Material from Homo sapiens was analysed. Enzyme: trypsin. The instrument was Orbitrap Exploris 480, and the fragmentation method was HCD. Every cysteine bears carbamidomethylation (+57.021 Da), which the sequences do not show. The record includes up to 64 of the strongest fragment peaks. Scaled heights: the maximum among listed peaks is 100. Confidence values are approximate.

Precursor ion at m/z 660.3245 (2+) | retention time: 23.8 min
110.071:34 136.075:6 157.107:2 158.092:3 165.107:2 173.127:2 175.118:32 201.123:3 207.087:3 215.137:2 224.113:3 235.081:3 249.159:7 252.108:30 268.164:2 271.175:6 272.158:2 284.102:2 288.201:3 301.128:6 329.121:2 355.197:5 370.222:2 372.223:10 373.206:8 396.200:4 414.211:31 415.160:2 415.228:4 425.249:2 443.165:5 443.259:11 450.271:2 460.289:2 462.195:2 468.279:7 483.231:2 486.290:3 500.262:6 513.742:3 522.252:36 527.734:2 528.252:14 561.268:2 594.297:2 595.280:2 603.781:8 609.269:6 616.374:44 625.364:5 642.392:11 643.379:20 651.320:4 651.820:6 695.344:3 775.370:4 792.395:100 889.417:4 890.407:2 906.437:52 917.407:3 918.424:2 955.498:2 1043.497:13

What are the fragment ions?
y1 = 175.118, y5 = 594.297, y6 = 695.344, y7 = 792.395, y8 = 906.437, y9 = 1043.497, y9^2 = 522.252, y10^2 = 603.781, b3 = 414.211, b4 = 528.252, y1-H2O = 157.107, y1-NH3 = 158.092, y7-NH3 = 775.370, y8-NH3 = 889.417, y9-NH3^2 = 513.742, b3-H2O = 396.200, a2 = 249.159, a4 = 500.262, precursor-H2O^2 = 651.320, internal HN-CO = 224.113, internal HN = 252.108, internal YH = 301.128, immonium H = 110.071, immonium Y = 136.075

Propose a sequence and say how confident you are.
IYHNPTANSFR (99%)

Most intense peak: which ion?
The ion observed at m/z 792.395 is y7. It represents the last 7 residues (PTANSFR), charge 1+.